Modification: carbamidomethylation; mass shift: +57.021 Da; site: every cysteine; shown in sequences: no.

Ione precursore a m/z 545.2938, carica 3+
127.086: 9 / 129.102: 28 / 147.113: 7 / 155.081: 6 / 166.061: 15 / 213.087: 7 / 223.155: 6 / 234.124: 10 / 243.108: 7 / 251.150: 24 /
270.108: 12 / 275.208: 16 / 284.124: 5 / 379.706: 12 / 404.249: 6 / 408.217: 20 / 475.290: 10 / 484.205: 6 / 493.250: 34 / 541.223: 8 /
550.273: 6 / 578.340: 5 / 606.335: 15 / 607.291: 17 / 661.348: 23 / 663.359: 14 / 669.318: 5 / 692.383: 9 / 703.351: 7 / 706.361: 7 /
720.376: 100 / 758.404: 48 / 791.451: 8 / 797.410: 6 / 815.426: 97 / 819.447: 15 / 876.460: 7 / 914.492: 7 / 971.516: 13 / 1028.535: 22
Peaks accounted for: 147.11 (y1 +K) | 275.21 (y2 +K) | 404.25 (y3 +E) | 475.29 (y4 +A) | 661.35 (y6 +DA) | 758.40 (y7 +P) | 379.71 (y7++) | 815.43 (y8 +G) | 408.22 (y8++) | 914.49 (y9 +V) | 971.52 (y10 +G) | 1028.54 (y11 +G) | 251.15 (b2 +IH) | 493.25 (b5 +GAN) | 606.34 (b6 +I) | 663.36 (b7 +G) | 720.38 (b8 +G) | 819.45 (b9 +V) | 876.46 (b10 +G) | 129.10 (y1-H2O) | 797.41 (y8-H2O) | 703.35 (b8-NH3) | 223.16 (a2) | 578.34 (a6) | 692.38 (a8) | 791.45 (a9) | 127.09 (int GP-CO) | 155.08 (int GP) | 213.09 (int PD) | 243.11 (int GAN) | 270.11 (int GPD) | 284.12 (int PDA) | 484.21 (int PDAAE)
ID: IHGANIGGVGPDAAEKK
Match confidence: very strong
Theoretical neutral mass: 1632.8584 Da
Source protein: DUF1479 domain protein (SMACR_09161, A0A8S8ZTB3)
Protein positions: 375-391
Precursor neutral mass: 1632.860 Da
Order not fixed by the main ion series: I1-H2, G3-N5, D12-A13

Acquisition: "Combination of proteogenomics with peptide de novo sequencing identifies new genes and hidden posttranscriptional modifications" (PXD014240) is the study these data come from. Organism(s): Sordaria macrospora. Sample details: strain: R19027 (wild type); genotype: wild type; genome: PRJNA391581; material: mycelium; time: 7 days; medium: BMM liquid medium; method: trypsin digestion, pH 8. Protease used: trypsin.